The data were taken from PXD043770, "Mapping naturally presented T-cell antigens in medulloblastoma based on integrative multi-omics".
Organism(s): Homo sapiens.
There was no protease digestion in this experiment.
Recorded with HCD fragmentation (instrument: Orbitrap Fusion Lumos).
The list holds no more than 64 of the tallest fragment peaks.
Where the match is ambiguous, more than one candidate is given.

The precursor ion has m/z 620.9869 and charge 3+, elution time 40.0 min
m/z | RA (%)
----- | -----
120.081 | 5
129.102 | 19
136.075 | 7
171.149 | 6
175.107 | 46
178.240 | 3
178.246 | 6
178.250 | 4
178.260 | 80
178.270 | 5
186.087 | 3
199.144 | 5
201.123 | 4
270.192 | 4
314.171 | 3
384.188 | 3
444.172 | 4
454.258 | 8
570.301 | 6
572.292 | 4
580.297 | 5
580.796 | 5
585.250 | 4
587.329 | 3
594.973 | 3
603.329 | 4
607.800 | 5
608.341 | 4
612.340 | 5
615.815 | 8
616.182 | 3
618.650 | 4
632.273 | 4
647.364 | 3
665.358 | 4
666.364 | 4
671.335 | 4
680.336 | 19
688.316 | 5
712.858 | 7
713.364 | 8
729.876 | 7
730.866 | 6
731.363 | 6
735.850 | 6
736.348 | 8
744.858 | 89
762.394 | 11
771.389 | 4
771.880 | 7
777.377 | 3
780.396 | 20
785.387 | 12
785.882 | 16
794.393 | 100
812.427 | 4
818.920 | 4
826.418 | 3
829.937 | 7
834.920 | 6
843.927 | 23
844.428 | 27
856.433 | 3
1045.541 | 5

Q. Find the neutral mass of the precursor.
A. In daltons, 1859.939, from (m/z − 1.00728) × 3.

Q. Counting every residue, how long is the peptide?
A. The peptide has 17 residues.

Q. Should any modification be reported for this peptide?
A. Yes. Modification entry: oxidation on M7.

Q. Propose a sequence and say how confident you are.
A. IRNGEKM(+15.99)SINAEEVVVG [secure]

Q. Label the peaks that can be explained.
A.
171.15  internal-VV-CO
175.11  y2
186.09  internal-NA
199.14  internal-VV
201.12  internal-SI
270.19  b2
444.17  internal-NAEE
570.30  b5
580.30  b10++
580.80  b10++ isotope
615.82  b11++
671.34  b12-H2O++
680.34  b12++
735.85  b13-H2O++
736.35  b13-NH3++
744.86  b13++
785.39  b14-H2O++
785.88  b14-NH3++
794.39  b14++
834.92  b15-H2O++
843.93  b15++
844.43  b15++ isotope
1045.54  b9

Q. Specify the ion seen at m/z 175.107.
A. The ion y2 gives the peak at m/z 175.107; it corresponds to the last 2 residues (VG), charge 1+.

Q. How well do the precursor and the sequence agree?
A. Calculation gives m/z 620.9876, hence an error of -1.2 ppm.

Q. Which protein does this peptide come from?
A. Sodium/potassium-transporting ATPase subunit alpha-1 (ATP1A1, P05023), residues 172 to 188.

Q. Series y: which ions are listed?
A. y2.